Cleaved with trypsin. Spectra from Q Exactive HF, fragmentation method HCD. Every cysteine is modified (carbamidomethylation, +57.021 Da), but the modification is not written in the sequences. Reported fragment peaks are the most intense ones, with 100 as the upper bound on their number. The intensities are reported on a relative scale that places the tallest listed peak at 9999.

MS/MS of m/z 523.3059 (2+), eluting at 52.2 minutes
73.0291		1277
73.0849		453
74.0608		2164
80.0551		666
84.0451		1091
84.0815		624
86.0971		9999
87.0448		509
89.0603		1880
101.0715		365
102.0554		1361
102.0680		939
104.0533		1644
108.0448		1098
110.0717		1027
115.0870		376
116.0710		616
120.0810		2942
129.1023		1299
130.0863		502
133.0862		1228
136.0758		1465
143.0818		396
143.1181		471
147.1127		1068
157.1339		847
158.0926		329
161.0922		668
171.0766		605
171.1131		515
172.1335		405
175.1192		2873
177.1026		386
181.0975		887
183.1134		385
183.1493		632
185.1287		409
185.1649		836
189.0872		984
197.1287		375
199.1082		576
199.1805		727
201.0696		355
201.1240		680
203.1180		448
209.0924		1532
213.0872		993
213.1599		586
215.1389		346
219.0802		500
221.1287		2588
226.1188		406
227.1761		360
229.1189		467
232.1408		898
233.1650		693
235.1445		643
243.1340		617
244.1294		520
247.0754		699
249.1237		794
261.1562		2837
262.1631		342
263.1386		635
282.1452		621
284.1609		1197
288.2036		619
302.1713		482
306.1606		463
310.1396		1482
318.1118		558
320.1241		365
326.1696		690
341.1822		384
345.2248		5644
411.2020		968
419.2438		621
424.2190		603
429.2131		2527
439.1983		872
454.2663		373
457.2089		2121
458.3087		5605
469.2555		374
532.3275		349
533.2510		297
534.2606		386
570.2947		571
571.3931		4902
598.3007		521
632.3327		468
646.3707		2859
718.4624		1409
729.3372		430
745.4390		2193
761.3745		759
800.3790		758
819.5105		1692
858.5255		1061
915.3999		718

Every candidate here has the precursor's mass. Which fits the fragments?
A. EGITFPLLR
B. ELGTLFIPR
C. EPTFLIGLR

EPTFLIGLR, labeled C.

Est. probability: 0.99
Fragment assignments: Imm-T (74.0608), Imm-E-H2O (84.0451), Imm-L/I (86.0971), a1+ (102.0554), Imm-F (120.0810), y1-NH3+ (158.0926), y1+ (175.1192), a2+ (199.1082), b2-H2O+ (209.0924), y2+ (288.2036), b3-H2O+ (310.1396), y3+ (345.2248), b4-H2O+ (457.2089), y4+ (458.3087), b5-H2O+ (570.2947), y5+ (571.3931), y6+ (718.4624), y7+ (819.5105)
Probably co-isolated: MDAMEFFR, charge 2, m/z 523.73; its peaks: b2+ (247.0754), b3+ (318.1118), y3+ (469.2555), y4+ (598.3007), y5+ (729.3372), y6+ (800.3790), y7+ (915.3999)